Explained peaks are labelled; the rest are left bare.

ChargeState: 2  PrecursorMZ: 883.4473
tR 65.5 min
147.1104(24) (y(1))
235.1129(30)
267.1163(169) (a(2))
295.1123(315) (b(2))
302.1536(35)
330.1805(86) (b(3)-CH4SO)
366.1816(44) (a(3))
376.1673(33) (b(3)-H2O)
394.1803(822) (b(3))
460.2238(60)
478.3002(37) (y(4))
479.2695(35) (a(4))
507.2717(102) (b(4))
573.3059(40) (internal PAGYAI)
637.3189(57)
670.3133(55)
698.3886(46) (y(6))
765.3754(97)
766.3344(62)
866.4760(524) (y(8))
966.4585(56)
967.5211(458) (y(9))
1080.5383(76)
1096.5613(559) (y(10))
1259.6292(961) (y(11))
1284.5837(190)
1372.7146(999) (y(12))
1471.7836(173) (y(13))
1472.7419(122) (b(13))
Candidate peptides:
  M[Oxidation]FVLYETPAGYAIFK (99%)
Molecular formula: C86H124N16O22S
Calculated mass: 1764.8797 Da
Precursor mass error: +0.2 ppm
Matched intensity: 89%
Precursor neutral mass: 1764.880 Da
Residues the ladder does not order: M1-F2, P8-A9, G10-Y11, A12-I13

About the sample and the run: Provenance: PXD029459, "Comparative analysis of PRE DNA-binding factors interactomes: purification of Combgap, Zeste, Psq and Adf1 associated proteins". The sample is from Drosophila melanogaster. Peptides were produced with trypsin as the protease. The data come from Orbitrap Fusion Lumos.